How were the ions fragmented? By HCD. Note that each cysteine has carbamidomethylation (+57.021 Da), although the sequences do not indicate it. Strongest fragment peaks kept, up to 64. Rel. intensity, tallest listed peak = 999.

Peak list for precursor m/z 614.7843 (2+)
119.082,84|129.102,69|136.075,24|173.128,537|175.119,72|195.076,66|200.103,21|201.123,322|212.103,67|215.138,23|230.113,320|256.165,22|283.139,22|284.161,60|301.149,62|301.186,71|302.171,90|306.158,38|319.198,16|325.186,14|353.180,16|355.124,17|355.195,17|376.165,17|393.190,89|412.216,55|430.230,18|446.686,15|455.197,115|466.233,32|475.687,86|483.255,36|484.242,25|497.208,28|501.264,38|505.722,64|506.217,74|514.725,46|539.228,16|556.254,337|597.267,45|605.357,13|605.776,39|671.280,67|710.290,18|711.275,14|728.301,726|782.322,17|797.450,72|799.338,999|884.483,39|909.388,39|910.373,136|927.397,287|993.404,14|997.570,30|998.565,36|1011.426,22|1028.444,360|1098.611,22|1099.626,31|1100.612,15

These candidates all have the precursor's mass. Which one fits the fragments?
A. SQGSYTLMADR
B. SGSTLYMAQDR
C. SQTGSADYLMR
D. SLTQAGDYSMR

Selected: D, SLTQAGDYSMR. Matches among the b and y ions: 1 for A, 1 for B, 2 for C and 14 for D.

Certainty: 0.99
Assigned peaks: Imm-Y 136.075, a2 173.128, y1 175.119, int QA 200.103, b2 201.123, int TQ-H2O 212.103, int LT 215.138, int TQ 230.113, int TQA-H2O 283.139, b3-H2O 284.161, int TQA 301.149, b3 302.171, y2 306.158, y3-NH3 376.165, y3 393.190, b4-H2O 412.216, b4 430.230, y8-H2O^2 455.197, b5-H2O 483.255, b5-NH3 484.242, b5 501.264, y9-H2O^2 505.722, y9-NH3^2 506.217, y9^2 514.725, y4-NH3 539.228, y4 556.254, parent-H2O^2 605.776, y5 671.280, y6-H2O 710.290, y6-NH3 711.275, y6 728.301, y7 799.338, y8-H2O 909.388, y8-NH3 910.373, y8 927.397, y9-NH3 1011.426, y9 1028.444